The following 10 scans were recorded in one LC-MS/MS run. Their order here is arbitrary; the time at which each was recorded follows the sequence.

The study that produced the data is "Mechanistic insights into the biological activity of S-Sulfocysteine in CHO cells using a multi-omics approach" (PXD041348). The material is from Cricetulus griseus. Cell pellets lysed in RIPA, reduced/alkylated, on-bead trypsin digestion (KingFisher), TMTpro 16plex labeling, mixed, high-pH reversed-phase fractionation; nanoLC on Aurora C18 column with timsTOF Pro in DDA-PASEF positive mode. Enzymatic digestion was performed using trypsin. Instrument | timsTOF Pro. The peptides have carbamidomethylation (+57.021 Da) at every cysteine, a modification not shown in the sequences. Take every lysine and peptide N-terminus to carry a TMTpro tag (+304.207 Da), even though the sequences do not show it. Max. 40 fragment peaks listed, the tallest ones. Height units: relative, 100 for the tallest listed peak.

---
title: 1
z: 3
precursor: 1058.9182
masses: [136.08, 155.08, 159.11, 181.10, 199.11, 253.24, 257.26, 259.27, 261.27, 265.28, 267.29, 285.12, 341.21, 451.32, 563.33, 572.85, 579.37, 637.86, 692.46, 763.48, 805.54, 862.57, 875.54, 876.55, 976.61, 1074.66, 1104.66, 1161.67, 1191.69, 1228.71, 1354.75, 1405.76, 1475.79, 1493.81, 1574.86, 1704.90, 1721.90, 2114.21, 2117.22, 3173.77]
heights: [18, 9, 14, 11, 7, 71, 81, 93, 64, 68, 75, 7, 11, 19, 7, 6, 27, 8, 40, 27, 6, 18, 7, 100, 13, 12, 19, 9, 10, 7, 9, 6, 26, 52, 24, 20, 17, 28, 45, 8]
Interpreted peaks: {"136.08": "immonium Y", "451.32": "y1", "579.37": "y2", "692.46": "y3", "763.48": "b4", "805.54": "y4", "862.57": "y5", "876.55": "b5", "976.61": "y6", "1074.66": "b7", "1104.66": "y8", "1161.67": "b8", "1191.69": "y9", "1354.75": "y10", "1475.79": "b11-H2O", "1493.81": "b11", "1574.86": "b12-H2O", "1704.90": "b13-NH3", "1721.90": "b13"}
First choice: IITMLPTSMNSVEVYSGANGILQK [near certain]
tR = 168.3 min

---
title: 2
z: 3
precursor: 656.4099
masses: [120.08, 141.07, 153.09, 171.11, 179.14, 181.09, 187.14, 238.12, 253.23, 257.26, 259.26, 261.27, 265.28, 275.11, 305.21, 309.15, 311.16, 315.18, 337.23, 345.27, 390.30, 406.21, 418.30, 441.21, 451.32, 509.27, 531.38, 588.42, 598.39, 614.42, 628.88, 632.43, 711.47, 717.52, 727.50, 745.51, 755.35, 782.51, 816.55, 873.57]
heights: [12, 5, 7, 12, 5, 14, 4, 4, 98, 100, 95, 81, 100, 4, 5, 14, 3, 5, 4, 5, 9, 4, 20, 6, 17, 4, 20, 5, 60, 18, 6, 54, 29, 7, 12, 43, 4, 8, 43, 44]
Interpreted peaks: {"120.08": "immonium F", "305.21": "tag ion", "390.30": "a1", "418.30": "b1", "451.32": "y1", "531.38": "b2", "598.39": "y2", "614.42": "b3-H2O", "632.43": "b3", "711.47": "y3", "717.52": "a4", "727.50": "b4-H2O", "745.51": "b4", "782.51": "y4", "816.55": "b5", "873.57": "b6"}
First choice: IITLAGPTNAIFK [near certain]
tR = 150.3 min

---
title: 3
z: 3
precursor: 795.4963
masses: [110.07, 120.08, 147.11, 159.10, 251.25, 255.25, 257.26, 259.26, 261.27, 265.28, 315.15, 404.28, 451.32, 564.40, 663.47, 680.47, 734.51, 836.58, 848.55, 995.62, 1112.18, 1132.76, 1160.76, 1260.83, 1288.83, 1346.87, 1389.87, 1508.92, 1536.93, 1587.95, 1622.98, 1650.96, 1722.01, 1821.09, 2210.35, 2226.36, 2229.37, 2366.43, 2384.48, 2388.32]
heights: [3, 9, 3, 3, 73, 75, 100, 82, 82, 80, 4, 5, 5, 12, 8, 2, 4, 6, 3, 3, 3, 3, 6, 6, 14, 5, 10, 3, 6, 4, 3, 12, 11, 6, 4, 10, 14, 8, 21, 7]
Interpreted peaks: {"120.08": "immonium F", "404.28": "b1", "451.32": "y1", "564.40": "y2", "663.47": "y3", "734.51": "y4", "836.58": "b2", "848.55": "y5", "995.62": "y6", "1132.76": "a5", "1160.76": "b5", "1260.83": "a6", "1288.83": "b6", "1389.87": "b7", "1536.93": "b8", "1622.98": "a9", "1650.96": "b9", "1722.01": "b10", "1821.09": "b11", "2384.48": "precursor"}
First choice: VKPNLQTFNAVLK [near certain]
tR = 123.0 min

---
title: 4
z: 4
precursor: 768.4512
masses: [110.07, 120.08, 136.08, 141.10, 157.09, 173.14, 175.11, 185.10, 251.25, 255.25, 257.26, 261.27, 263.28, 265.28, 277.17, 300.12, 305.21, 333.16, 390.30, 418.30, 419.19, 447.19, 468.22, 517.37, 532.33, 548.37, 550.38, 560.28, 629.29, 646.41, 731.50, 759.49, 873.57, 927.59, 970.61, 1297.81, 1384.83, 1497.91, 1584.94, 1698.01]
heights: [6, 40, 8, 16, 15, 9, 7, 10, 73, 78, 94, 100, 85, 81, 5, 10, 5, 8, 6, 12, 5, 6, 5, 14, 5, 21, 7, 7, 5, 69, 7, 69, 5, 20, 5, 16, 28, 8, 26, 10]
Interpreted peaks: {"120.08": "immonium F", "300.12": "int(PSD)", "305.21": "tag ion", "390.30": "a1", "418.30": "b1", "447.19": "int(PSDF)", "517.37": "b2", "548.37": "y2", "646.41": "b3", "759.49": "b4", "927.59": "b6", "1297.81": "y6", "1384.83": "y7", "1497.91": "y8", "1584.94": "y9", "1698.01": "y10"}
First choice: IVELPAPSDFLSLSSETKPK [near certain]
tR = 158.5 min

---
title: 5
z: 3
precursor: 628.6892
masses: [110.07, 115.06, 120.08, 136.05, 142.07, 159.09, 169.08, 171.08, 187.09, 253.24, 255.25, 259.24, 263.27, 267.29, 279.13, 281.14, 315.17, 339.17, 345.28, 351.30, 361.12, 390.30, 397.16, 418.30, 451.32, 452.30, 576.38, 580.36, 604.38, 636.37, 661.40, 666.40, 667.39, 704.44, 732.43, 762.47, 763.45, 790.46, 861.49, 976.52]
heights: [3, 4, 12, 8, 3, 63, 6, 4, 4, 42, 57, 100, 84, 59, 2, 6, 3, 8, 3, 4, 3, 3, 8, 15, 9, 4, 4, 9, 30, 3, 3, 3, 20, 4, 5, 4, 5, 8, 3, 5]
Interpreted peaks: {"159.09": "immonium W", "390.30": "a1", "418.30": "b1", "451.32": "y1", "576.38": "a2", "580.36": "y2", "604.38": "b2", "667.39": "y3", "762.47": "a3", "763.45": "y4-NH3", "790.46": "b3", "861.49": "b4", "976.52": "b5"}
First choice: LWWADQLSEK [near certain]
tR = 140.9 min

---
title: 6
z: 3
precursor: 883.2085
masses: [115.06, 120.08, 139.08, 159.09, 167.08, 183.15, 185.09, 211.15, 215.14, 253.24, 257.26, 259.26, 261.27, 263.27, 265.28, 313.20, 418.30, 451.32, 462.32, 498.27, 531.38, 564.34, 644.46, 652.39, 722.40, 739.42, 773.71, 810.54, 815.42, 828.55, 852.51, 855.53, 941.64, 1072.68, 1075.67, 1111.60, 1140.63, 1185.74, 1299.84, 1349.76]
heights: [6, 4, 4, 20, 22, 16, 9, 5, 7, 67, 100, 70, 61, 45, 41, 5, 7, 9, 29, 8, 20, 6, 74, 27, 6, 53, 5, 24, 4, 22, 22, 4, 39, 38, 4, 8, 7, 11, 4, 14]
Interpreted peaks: {"159.09": "immonium W", "185.09": "int(PS)", "211.15": "int(IP)", "215.14": "int(LT)", "418.30": "b1", "451.32": "y1", "498.27": "int(PLTW)", "531.38": "b2", "644.46": "b3", "652.39": "y3", "722.40": "y4-NH3", "739.42": "y4", "810.54": "b5-H2O", "828.55": "b5", "852.51": "y5", "941.64": "b6", "1072.68": "b7", "1185.74": "b8", "1349.76": "y9"}
First choice: IIIPSLMLLPLTWLSSNK [near certain]
tR = 176.8 min

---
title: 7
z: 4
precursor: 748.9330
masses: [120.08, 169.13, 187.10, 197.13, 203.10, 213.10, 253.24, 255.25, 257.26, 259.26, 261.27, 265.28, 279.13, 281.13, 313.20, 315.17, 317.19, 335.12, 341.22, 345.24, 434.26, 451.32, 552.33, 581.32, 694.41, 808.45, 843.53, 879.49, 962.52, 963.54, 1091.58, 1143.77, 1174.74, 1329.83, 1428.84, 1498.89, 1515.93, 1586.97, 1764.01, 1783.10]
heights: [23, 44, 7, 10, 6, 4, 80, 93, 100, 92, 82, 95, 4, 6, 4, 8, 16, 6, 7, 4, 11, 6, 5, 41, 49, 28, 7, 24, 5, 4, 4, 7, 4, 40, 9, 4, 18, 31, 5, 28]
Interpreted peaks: {"120.08": "immonium F", "434.26": "b1", "451.32": "y1", "581.32": "b2", "694.41": "b3", "808.45": "b4", "843.53": "y10++", "879.49": "b5", "962.52": "b6-H2O", "1091.58": "b7-H2O", "1143.77": "y4", "1329.83": "y6", "1515.93": "y8", "1586.97": "y9", "1783.10": "y11"}
First choice: EFLNATETPVASVGEFLKK [near certain]
tR = 153.8 min

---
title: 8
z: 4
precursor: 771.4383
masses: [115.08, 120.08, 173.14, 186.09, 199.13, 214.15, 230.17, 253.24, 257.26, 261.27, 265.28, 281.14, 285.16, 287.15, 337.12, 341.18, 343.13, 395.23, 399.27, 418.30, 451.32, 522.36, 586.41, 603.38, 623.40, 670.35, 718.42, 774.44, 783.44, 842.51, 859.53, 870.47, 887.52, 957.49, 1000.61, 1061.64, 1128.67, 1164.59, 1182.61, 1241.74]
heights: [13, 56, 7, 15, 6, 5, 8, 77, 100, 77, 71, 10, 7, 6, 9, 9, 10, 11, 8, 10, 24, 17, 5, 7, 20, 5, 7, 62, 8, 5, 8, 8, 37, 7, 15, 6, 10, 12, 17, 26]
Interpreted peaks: {"120.08": "immonium F", "186.09": "int(QG)", "285.16": "int(NGI)", "418.30": "b1", "451.32": "y1", "522.36": "y2", "603.38": "b3", "623.40": "y3", "774.44": "b5", "783.44": "y4", "859.53": "a6", "870.47": "y5", "887.52": "b6", "957.49": "y6", "1000.61": "b7", "1128.67": "b8", "1164.59": "y8-H2O", "1182.61": "y8", "1241.74": "b9"}
First choice: IQGNGILQLFANLLTPQSSCTAK [near certain]
tR = 175.5 min

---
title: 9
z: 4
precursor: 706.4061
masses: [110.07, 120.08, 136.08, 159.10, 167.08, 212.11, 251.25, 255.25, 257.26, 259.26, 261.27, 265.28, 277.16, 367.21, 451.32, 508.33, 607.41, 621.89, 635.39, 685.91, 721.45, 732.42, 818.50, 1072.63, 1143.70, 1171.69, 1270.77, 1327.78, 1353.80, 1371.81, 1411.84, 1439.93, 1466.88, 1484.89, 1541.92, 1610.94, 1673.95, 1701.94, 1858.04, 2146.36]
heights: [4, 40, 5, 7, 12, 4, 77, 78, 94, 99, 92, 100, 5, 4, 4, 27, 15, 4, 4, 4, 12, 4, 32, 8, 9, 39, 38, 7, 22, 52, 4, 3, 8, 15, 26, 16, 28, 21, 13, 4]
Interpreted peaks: {"120.08": "immonium F", "136.08": "immonium Y", "451.32": "y1", "508.33": "y2", "607.41": "y3", "721.45": "y4", "818.50": "y5", "1072.63": "b4", "1143.70": "a5", "1171.69": "b5", "1270.77": "b6", "1353.80": "b7-H2O", "1371.81": "b7", "1466.88": "b8-H2O", "1484.89": "b8", "1541.92": "b9", "1673.95": "a10", "1701.94": "b10", "1858.04": "b12"}
First choice: YKDGVVTIGCVGFPNVGK [near certain]
tR = 128.6 min

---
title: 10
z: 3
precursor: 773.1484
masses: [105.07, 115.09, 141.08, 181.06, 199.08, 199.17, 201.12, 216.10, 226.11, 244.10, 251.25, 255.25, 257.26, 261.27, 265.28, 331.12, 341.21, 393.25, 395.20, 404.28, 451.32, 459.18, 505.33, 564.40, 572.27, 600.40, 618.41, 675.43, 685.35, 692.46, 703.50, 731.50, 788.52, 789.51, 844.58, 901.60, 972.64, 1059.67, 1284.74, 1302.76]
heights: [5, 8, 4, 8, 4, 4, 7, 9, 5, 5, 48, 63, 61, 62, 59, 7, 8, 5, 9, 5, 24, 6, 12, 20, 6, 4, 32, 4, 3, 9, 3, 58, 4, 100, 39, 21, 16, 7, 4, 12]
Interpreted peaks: {"216.10": "int(SQ)", "331.12": "int(SQD)", "404.28": "b1", "451.32": "y1", "505.33": "b2", "564.40": "y2", "600.40": "b3-H2O", "618.41": "b3", "675.43": "y3-NH3", "692.46": "y3", "703.50": "a4", "731.50": "b4", "789.51": "y4", "844.58": "b5", "901.60": "b6", "972.64": "b7", "1059.67": "b8", "1284.74": "b10-H2O", "1302.76": "b10"}
First choice: VTILLGASQDLIPQLK [near certain]
tR = 170.3 min